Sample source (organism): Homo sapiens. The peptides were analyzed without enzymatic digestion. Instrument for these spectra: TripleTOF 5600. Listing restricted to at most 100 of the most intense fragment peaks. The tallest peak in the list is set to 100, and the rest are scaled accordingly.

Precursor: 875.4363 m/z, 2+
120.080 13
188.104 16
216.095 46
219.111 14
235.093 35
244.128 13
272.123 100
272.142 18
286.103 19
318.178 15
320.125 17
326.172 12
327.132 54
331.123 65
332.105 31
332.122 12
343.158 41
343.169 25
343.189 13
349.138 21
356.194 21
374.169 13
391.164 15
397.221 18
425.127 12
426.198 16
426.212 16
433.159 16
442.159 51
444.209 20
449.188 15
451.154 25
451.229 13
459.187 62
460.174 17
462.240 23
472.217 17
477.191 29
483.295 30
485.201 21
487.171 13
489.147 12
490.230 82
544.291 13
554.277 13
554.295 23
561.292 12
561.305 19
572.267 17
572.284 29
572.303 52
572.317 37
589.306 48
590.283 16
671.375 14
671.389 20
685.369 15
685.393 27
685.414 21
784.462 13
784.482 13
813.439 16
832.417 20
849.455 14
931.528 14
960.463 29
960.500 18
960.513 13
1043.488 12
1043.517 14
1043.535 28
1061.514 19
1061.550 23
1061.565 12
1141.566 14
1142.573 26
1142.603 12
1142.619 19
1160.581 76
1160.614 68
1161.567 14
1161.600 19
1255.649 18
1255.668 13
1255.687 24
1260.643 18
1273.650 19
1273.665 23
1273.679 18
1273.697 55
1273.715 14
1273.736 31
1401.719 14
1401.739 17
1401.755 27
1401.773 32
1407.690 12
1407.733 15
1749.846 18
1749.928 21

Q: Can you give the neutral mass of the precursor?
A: A neutral mass of 1748.858 Da follows from (m/z − 1.00728) × 2.

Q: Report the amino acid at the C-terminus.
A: It is aspartate (D).

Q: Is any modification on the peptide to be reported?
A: No modifications to list.

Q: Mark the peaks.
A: 235.093 is y2, 349.138 is y3, 477.191 is y4, 590.283 is y5, 1161.567 is y10, 1260.643 is y11, 1407.690 is y12, 272.123 is b3, 343.158 is b4, 490.230 is b5, 589.306 is b6, 832.417 is b8, 960.463 is b9, 1061.514 is b10, 1160.581 is b11, 1273.679 is b12, 1401.739 is b13, 331.123 is y3-H2O, 332.105 is y3-NH3, 459.187 is y4-H2O, 460.174 is y4-NH3, 572.267 is y5-H2O, 472.217 is b5-H2O, 1043.517 is b10-H2O, 1142.573 is b11-H2O, 572.284 is b11-NH3++, 1255.668 is b12-H2O, 244.128 is a3, 561.305 is a6, 318.178 is int(VAF), 356.194 is int(IQN), 444.209 is int(DQTV), 120.080 is immonium F

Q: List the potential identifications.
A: GDVAFVKDQTVIQNTD, probability 0.99

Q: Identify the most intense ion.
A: The peak at m/z 272.123 belongs to b3, i.e. the first 3 residues (GDV), charge 1+.

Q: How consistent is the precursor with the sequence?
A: The error is 0.0 ppm relative to the theoretical m/z of 875.4363.

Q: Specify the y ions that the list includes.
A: y2, y3, y4, y5, y10, y11 and y12.